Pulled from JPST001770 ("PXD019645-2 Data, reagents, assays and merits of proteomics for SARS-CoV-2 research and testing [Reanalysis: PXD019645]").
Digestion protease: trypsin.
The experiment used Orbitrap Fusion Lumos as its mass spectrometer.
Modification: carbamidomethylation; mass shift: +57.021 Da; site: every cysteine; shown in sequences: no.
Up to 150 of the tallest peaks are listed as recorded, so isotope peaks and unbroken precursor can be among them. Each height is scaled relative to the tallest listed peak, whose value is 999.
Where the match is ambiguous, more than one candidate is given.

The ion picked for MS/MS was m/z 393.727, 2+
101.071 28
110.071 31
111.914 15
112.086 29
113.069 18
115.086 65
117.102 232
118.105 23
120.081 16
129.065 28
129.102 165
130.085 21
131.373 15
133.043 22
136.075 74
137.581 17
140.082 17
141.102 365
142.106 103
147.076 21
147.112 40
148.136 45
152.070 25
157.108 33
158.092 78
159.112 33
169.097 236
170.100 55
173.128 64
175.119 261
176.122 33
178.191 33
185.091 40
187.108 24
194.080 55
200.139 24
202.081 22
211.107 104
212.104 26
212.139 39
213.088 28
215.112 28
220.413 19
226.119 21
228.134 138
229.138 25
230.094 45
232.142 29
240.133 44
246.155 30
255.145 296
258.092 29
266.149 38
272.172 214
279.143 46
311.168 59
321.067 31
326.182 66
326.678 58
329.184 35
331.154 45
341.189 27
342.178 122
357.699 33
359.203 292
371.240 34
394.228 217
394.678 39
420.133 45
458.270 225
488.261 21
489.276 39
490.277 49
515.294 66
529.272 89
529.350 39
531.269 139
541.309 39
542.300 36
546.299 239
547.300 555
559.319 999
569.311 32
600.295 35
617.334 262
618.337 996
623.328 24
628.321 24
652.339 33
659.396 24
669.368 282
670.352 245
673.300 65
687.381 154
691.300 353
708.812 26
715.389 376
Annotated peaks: 175.12 y1 +R, 272.17 y2 +P, 359.20 y3 +S, 458.27 y4 +V, 559.32 y5 +T, 687.38 y6 +Q, 228.13 b2 +VQ, 329.18 b3 +T, 157.11 y1-H2O, 158.09 y1-NH3, 255.15 y2-NH3, 341.19 y3-H2O, 342.18 y3-NH3, 541.31 y5-H2O, 669.37 y6-H2O, 670.35 y6-NH3, 211.11 b2-NH3, 311.17 b3-H2O, 200.14 a2, 101.07 immonium Q, 112.09 immonium R-NH3, 176.12 y1 isotope, 229.14 b2 isotope
Likeliest peptide: VQTVSPR (firm)
Mods: none
Molecular formula: C33H59N11O11
Backbone bonds with an ion: 6 of 6
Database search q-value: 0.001
Neutral mass: 785.439 Da